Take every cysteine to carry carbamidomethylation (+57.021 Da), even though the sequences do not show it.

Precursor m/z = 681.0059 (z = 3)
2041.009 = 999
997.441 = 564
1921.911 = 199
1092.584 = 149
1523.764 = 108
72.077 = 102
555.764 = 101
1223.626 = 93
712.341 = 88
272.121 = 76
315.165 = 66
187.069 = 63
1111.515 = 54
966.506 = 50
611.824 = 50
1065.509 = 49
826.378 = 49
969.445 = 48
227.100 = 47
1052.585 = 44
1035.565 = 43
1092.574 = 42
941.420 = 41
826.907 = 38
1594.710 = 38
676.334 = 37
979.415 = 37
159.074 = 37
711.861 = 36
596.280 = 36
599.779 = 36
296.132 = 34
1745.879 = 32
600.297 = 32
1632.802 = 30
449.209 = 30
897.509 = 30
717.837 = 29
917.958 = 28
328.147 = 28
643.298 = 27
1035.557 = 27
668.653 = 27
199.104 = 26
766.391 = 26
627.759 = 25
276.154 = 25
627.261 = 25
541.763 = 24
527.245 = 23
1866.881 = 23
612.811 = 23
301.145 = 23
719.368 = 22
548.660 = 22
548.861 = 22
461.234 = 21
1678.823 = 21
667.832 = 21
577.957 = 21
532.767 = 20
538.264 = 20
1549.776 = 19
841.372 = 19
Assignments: 159.074 -> b2 | 296.132 -> b3 | 538.264 -> b10++ | 766.391 -> y7 | 966.506 -> y9 | 1632.802 -> y15 | 1745.879 -> y16 | 1866.881 -> b18 | 2041.009 -> precursor
Putative peptide: TGHIVTAEEHSIYNGLGSR [good, 90%]
Modified residues: none
Chemical formula: C87H137N27O30
Intensity explained: 29%
Bond coverage: 6 of 18
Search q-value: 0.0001
Observed mass: 2039.996 Da
Order not fixed by the main ion series: T1-G2, V5-H10, S11-I12, Y13-S18

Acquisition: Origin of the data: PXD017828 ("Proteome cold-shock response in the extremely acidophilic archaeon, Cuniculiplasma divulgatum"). Sample organism: Cuniculiplasma divulgatum. Recorded for this sample: strain: S5 (JCM 30642T); material: cells; medium: modified DSMZ medium 88. The digest was prepared with trypsin.